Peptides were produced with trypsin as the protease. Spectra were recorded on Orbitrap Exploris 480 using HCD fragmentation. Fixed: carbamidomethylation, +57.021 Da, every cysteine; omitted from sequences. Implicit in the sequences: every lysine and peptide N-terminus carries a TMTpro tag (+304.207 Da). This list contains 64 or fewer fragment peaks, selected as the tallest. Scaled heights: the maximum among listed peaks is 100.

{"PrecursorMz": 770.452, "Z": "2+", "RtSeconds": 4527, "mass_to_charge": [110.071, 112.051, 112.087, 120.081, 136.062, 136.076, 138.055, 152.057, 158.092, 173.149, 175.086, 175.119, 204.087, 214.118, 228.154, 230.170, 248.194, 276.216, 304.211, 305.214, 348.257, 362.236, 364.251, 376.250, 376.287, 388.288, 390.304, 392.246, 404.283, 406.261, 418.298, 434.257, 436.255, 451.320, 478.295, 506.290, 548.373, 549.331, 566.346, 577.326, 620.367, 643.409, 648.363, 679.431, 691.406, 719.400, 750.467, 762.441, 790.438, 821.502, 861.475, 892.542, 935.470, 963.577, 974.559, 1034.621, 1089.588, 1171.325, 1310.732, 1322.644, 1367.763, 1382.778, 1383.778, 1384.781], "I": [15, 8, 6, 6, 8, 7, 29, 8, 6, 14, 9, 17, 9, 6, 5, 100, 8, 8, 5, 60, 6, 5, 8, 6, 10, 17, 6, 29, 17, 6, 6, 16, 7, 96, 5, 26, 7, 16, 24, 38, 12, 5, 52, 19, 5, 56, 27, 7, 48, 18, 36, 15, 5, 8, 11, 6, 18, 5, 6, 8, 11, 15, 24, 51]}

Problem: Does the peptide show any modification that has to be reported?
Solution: No modification to report.

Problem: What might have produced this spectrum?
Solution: SNAAAAALDK
Est. probability: 99%

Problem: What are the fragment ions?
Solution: 451.320 -> y1, 566.346 -> y2, 679.431 -> y3, 750.467 -> y4, 821.502 -> y5, 892.542 -> y6, 963.577 -> y7, 1034.621 -> y8, 392.246 -> b1, 506.290 -> b2, 577.326 -> b3, 648.363 -> b4, 719.400 -> b5, 790.438 -> b6, 861.475 -> b7, 974.559 -> b8, 1089.588 -> b9, 364.251 -> a1, 478.295 -> a2, 549.331 -> a3, 620.367 -> a4, 691.406 -> a5, 762.441 -> a6, 214.118 -> int AAA, 305.214 -> cleaved tag

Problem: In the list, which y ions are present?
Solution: y1, y2, y3, y4, y5, y6, y7 and y8.